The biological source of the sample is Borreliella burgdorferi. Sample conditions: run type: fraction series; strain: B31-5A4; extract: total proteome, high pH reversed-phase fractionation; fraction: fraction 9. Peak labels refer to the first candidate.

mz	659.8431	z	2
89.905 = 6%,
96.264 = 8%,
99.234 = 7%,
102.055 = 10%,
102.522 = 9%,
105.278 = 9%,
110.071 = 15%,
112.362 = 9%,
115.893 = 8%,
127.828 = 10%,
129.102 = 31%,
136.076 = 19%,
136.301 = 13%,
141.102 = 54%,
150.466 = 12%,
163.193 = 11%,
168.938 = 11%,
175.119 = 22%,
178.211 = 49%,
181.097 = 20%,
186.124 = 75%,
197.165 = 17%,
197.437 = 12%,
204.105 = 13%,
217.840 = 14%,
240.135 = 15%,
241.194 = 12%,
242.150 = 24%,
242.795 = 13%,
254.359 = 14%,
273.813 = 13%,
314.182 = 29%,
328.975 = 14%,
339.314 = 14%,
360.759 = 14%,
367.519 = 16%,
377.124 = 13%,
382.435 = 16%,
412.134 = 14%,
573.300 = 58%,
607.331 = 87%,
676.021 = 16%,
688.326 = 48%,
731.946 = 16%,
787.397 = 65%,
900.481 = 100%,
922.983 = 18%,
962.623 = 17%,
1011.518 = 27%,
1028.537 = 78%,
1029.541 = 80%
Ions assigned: -
Assignment: no confident match